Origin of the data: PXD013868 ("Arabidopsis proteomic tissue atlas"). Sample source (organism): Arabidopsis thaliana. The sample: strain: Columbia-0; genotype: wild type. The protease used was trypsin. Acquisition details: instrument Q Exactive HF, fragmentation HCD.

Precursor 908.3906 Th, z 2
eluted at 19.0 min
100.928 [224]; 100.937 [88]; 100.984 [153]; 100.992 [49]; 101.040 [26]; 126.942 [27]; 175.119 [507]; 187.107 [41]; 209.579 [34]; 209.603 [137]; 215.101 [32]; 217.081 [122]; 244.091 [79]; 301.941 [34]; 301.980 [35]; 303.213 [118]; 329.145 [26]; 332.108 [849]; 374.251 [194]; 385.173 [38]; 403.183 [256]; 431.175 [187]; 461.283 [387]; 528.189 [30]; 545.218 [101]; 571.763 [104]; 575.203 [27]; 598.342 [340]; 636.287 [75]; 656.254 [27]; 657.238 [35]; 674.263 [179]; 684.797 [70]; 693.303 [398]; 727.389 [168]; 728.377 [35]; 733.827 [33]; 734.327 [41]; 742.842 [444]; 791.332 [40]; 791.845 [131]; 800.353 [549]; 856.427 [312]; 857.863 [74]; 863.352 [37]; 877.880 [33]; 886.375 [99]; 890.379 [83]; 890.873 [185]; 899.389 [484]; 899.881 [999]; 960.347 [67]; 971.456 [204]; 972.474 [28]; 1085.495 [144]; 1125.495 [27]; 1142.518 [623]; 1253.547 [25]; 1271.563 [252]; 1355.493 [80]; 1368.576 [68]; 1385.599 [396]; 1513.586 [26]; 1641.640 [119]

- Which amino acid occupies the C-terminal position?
  R, arginine.

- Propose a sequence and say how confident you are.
  TDDVNEGNDEEHSAKR, firm, 99%

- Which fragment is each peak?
  175.12 [y1] | 187.11 [int DV-CO] | 215.10 [int DV] | 217.08 [b2] | 244.09 [int NE] | 303.21 [y2] | 329.15 [int DVN] | 332.11 [b3] | 374.25 [y3] | 403.18 [a4] | 431.18 [b4] | 461.28 [y4] | 528.19 [b5-NH3] | 545.22 [b5] | 571.76 [y10^2] | 598.34 [y5] | 636.29 [y11^2] | 656.25 [b6-H2O] | 657.24 [b6-NH3] | 674.26 [b6] | 684.80 [y12-NH3^2] | 693.30 [y12^2] | 727.39 [y6] | 733.83 [y13-H2O^2] | 734.33 [y13-NH3^2] | 742.84 [y13^2] | 791.85 [y14-NH3^2] | 800.35 [y14^2] | 856.43 [y7] | 857.86 [y15^2] | 899.39 [precursor-H2O^2] | 899.88 [precursor-NH3^2] | 960.35 [b9] | 971.46 [y8] | 1085.50 [y9] | 1125.50 [y10-NH3] | 1142.52 [y10] | 1253.55 [y11-H2O] | 1271.56 [y11] | 1355.49 [b12] | 1368.58 [y12-NH3] | 1385.60 [y12] | 1513.59 [b14] | 1641.64 [b15]

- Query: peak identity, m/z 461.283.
  Ion y4 is the peak at m/z 461.283: the last 4 residues (SAKR), charge 1+.